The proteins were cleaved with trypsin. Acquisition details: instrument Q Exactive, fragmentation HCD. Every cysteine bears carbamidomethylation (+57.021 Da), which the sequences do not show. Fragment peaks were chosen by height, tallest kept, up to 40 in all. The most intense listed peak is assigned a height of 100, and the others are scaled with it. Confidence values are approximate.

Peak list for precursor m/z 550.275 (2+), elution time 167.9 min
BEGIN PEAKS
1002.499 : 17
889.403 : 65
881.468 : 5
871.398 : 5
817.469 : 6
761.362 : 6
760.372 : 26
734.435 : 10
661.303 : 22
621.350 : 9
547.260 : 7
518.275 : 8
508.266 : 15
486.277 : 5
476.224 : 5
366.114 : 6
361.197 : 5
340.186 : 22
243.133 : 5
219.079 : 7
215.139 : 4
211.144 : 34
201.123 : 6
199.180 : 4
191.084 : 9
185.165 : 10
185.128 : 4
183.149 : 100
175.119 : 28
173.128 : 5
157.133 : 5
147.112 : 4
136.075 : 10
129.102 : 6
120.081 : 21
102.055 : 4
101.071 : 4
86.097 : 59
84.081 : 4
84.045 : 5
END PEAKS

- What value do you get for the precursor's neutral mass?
  1098.535 Da, obtained as 2 × (m/z − 1.00728).

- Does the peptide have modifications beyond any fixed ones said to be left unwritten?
  No, none.

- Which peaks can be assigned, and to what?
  {"y1": 175.119, "y3": 476.224, "y4": 547.260, "y5": 661.303, "y6": 760.372, "y8": 1002.499, "b2": 211.144, "b3": 340.186, "y7-H2O": 871.398, "a2": 183.149, "int. IE-CO": 215.139, "int. IE": 243.133, "imm. E-H2O": 84.045, "imm. L/I": 86.097, "imm. E": 102.055}

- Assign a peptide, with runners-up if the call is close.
  1. PIEVNAWDR | strong